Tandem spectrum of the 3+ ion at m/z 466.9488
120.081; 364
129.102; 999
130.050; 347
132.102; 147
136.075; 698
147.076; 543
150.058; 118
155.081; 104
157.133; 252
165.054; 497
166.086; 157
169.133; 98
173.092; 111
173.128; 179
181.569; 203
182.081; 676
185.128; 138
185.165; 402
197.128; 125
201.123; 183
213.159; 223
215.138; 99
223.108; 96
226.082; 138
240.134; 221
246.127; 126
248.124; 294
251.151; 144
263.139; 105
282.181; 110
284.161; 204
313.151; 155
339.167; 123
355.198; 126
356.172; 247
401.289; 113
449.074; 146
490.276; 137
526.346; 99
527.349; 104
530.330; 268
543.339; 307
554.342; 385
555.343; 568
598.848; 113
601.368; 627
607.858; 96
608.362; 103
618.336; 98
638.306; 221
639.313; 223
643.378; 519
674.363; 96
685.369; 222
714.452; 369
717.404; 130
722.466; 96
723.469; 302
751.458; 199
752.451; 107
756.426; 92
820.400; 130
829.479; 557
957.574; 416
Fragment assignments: y(1) = 132.102, y(3) = 401.289, y(4) = 530.330, y(5) = 601.368, y(6) = 714.452, y(7) = 829.479, y(8) = 957.574, y(9)(2+) = 543.339, y(10)(2+) = 607.858, y(11)(2+) = 643.378, b(2) = 185.128, y(10)-18(2+) = 598.848, a(2) = 157.133, y(10)(2+) M+1 = 608.362
ID: LAEKKDIAERLL - 99%
Chemical formula: C62H111N17O19
Calculated monoisotopic mass: 1397.8242 Da
Precursor error: +0.3 ppm
Explained intensity: 26%
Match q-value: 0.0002
Protein match: Uncharacterized protein KIAA0513 (KIAA0513, O60268)
Protein positions: 220-231
Species: Homo sapiens
Residues whose order the peaks leave open: R10-L11

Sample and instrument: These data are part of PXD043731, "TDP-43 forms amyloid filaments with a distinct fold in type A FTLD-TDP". The biological material was derived from Homo sapiens. The protease here was chymotrypsin. Which instrument and fragmentation? Orbitrap Eclipse and HCD.